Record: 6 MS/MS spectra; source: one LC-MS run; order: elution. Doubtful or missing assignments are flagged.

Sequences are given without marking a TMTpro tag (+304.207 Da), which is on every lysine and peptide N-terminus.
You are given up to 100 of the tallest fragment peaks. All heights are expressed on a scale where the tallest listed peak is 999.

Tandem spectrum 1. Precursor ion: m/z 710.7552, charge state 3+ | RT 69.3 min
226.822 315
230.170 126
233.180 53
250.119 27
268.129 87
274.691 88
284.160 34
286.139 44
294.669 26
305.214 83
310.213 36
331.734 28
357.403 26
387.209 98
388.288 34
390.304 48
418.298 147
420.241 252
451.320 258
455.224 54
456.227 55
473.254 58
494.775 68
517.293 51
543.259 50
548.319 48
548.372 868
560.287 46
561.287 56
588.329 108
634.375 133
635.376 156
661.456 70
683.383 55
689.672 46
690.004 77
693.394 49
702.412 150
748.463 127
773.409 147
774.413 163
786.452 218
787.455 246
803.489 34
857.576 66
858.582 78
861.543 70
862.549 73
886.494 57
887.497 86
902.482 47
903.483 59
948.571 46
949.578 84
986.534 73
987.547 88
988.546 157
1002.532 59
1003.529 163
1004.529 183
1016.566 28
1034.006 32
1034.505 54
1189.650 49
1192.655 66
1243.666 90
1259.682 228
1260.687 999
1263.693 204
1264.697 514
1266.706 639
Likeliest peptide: DPAQGLTPTSPVIPK with an M+1 precursor
Probability correct: 99%
Mods: only the fixed ones
Share of listed intensity explained: 31%
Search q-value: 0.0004
Organism: Bdellovibrio bacteriovorus
Observed mass: 2129.244 Da (M+1 peak)
Labelled peaks: int(PTS-H2O) = 268.129, y2++ = 274.691, int(SPV) = 284.160, int(PTS) = 286.139, intact tag = 305.214, int(PVI) = 310.213, b1 = 420.241, y1 = 451.320, b2 = 517.293, y2 = 548.372, b3 = 588.329, y3 = 661.456, b5 = 773.409, b5 isotope = 774.413, y5 = 857.576, y5 isotope = 858.582, b6 = 886.494, b6 isotope = 887.497, b7 = 987.547, b7 isotope = 988.546

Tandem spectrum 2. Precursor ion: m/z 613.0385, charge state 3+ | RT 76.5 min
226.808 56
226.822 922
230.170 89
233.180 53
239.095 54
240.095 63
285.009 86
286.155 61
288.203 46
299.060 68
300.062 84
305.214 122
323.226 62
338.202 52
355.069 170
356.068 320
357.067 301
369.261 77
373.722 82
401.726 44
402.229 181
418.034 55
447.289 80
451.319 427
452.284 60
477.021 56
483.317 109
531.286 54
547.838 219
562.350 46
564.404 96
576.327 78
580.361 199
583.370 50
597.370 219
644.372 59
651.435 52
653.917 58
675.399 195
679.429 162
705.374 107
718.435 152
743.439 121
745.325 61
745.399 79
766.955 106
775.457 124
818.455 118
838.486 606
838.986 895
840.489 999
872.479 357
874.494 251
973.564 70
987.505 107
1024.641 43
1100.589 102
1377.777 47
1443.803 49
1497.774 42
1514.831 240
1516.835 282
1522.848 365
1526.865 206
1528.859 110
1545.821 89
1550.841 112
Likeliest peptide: KIDQ(deam)VLENIR
Probability correct: 99%
Mods: deamidation on Q4
Share of listed intensity explained: 17%
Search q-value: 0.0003
Organism: Bdellovibrio bacteriovorus
Observed mass: 1836.094 Da
Labelled peaks: y2 = 288.203, intact tag = 305.214, b1++ = 369.261, b3++ = 483.317, y4 = 531.286, b4++ = 547.838, b5++ = 597.370, y5 = 644.372, b6++ = 653.917, b7++ = 718.435, y6 = 743.439, b8++ = 775.457, y7 = 872.479, y8 = 987.505, y9 = 1100.589

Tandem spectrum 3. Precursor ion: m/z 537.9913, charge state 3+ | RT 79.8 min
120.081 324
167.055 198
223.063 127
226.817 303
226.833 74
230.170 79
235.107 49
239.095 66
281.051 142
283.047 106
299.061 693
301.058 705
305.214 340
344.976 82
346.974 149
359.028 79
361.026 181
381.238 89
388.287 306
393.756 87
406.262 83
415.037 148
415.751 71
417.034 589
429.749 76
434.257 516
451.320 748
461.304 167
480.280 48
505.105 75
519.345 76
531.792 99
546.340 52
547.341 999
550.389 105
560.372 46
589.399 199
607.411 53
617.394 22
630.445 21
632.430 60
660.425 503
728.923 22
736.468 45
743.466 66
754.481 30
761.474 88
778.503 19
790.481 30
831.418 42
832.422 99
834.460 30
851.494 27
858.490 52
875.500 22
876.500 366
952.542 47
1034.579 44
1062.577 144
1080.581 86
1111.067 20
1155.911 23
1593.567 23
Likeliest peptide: ELITD(-h2o)FGVK
Probability correct: 65%
Observed mass: 1610.952 Da
Labelled peaks: immonium F = 120.081, intact tag = 305.214, a1 = 406.262, b1 = 434.257, y1 = 451.320, a2 = 519.345, b2 = 547.341, y2 = 550.389, y3-H2O = 589.399, y3 = 607.411, a3 = 632.430, b3 = 660.425, y4-H2O = 736.468, b4-H2O = 743.466, y4 = 754.481, b4 = 761.474, y5-NH3 = 834.460, y5 = 851.494, b5 = 858.490, y6 = 952.542, a7 = 1034.579, b7 = 1062.577

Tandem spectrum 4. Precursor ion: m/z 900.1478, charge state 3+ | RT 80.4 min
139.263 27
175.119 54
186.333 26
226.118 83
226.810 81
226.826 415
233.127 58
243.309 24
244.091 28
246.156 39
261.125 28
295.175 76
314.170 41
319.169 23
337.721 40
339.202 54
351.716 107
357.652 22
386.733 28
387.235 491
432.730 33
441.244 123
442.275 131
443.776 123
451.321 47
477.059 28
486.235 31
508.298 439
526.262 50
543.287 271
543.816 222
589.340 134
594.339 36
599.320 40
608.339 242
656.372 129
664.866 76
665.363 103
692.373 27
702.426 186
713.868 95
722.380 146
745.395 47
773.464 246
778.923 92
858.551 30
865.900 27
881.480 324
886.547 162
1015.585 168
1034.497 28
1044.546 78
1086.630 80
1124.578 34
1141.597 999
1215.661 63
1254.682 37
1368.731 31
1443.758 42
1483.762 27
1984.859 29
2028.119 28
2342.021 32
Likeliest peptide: HFLALEAENNLPYPQLPAEAR with an M+1 precursor
Probability correct: 99%
Mods: only the fixed ones
Share of listed intensity explained: 84%
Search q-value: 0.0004
Observed mass: 2697.422 Da (M+1 peak)
Labelled peaks: y1 = 175.119, int(PQ) = 226.118, int(PY-CO) = 233.127, int(EN) = 244.091, y2 = 246.156, int(PY) = 261.125, b2++ = 295.175, int(ALE) = 314.170, int(PQL) = 339.202, b3++ = 351.716, b4++ = 387.235, y8-NH3++ = 432.730, y8++ = 441.244, b1 = 442.275, b5++ = 443.776, int(PYPQ) = 486.235, b6++ = 508.298, y5-NH3 = 526.262, y5 = 543.287, b7++ = 543.816, b2 = 589.340, int(PYPQL) = 599.320, b8++ = 608.339, y6 = 656.372, b9++ = 665.363, b3 = 702.426, b10-NH3++ = 713.868, b10++ = 722.380, b4 = 773.464, b11++ = 778.923, a5 = 858.551, y8 = 881.480, b5 = 886.547, b6 = 1015.585, y9 = 1044.546, b7 = 1086.630, y10-NH3 = 1124.578, y10 = 1141.597, b8 = 1215.661, y11 = 1254.682, y12 = 1368.731, b10 = 1443.758

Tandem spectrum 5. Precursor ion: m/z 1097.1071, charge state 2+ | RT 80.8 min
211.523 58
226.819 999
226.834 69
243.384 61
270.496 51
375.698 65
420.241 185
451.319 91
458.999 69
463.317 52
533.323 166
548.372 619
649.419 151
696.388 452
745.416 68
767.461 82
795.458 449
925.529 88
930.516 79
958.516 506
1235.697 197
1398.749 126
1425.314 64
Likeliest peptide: DIYVYPNVQ(deam)FTPK
Probability correct: 95%
Mods: deamidation on Q9
Share of listed intensity explained: 66%
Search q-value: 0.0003
Organism: Bdellovibrio bacteriovorus
Observed mass: 2192.200 Da
Labelled peaks: b1 = 420.241, y1 = 451.319, b2 = 533.323, y2 = 548.372, y3 = 649.419, b3 = 696.388, a4 = 767.461, b4 = 795.458, y5 = 925.529, b5 = 958.516, y8 = 1235.697, y9 = 1398.749

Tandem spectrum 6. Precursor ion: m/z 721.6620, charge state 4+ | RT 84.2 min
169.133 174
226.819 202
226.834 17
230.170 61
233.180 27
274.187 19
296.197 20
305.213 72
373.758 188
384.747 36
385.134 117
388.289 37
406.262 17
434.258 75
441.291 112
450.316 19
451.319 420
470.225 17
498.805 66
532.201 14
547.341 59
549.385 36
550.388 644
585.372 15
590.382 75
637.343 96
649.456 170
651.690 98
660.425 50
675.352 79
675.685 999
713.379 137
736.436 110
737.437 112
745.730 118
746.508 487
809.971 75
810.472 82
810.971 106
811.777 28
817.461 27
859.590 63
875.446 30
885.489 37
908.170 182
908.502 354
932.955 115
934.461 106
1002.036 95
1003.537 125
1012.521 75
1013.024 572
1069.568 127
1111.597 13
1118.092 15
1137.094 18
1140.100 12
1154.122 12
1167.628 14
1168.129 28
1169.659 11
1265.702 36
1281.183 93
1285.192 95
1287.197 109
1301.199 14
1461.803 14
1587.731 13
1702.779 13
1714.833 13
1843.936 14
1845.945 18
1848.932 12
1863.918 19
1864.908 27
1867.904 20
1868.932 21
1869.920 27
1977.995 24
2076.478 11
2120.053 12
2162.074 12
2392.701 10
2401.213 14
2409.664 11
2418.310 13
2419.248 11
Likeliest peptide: ELLSKYEFPGDDIPVVK with a sodium ion in place of a proton (+21.982 Da); the site is not settled
Probability correct: 90%
Organism: Bdellovibrio bacteriovorus
Observed mass: 2882.619 Da
Labelled peaks: int(PVV) = 296.197, intact tag = 305.213, y4++ = 373.758, a1 = 406.262, b1 = 434.258, y1 = 451.319, y6++ = 498.805, b2 = 547.341, y2 = 550.388, b5++ = 590.382, y3 = 649.456, b3 = 660.425, b7++ = 736.436, y4 = 746.508, b8++ = 809.971, b8++ isotope = 810.472, b8++ 2nd isotope = 810.971, y16+++ = 817.461, y5 = 859.590, b12++ = 1013.024, b13++ = 1069.568, b14++ = 1118.092, b15++ = 1167.628, b15++ isotope = 1168.129, y9 = 1265.702

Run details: Digestion of the proteins employed trypsin. Instrument | Orbitrap Fusion Lumos.